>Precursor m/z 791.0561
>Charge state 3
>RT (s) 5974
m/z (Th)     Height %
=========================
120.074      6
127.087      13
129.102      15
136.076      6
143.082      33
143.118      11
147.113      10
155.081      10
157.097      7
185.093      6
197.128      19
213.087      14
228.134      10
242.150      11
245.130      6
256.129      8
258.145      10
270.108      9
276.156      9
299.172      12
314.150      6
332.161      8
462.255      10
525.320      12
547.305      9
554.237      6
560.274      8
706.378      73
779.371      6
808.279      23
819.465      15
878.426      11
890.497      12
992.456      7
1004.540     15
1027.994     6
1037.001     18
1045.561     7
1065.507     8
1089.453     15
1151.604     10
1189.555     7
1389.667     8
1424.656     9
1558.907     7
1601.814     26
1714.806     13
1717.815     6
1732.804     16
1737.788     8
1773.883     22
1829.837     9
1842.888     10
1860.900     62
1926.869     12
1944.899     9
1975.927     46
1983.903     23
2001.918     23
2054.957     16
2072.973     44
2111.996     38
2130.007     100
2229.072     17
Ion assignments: 147.113: y1, 276.156: y2, 462.255: y4, 706.378: y6, 819.465: y7, 890.497: y8, 1004.540: y9, 1151.604: y10, 1773.883: y16, 1860.900: y17, 1975.927: y18, 2072.973: y19, 1037.001: y19++, 2130.007: y20, 1065.507: y20++, 2229.072: y21, 143.082: b2, 242.150: b3, 299.172: b4, 808.279: b9, 129.102: y1-H2O, 258.145: y2-H2O, 878.426: y16-H2O++, 1842.888: y17-H2O, 2054.957: y19-H2O, 1027.994: y19-H2O++, 2111.996: y20-H2O, 1089.453: b12-H2O, 127.087: int(GP-CO), 155.081: int(GP), 157.097: int(VG), 185.093: int(PD-CO), 213.087: int(PD), 228.134: int(AVG), 245.130: int(PF), 270.108: int(GPD), 314.150: int(PFS-H2O), 332.161: int(PFS), 560.274: int(PFSVE)
Plausible peptides:
1. AAVGPDSGDVISIFNALPFSVEK with a calcium ion in place of two protons (+37.947 Da); the site is not settled [90%]
Protein match: Uncharacterized protein (MELA_02082, A0A564ZLG0); Protein's organism: Candidatus Methylomirabilis

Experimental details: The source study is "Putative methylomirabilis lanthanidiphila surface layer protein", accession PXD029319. Sample from Candidatus Methylomirabilis lanthanidiphila. Conditions of this sample: material: enriched S-layer patches from bioreactor enrichment culture; medium: nitrite mineral medium with methane; extract: S-layer enrichment (SDS boiling, ultracentrifugation). Peptides were generated by digestion with trypsin. The instrument used was Q Exactive.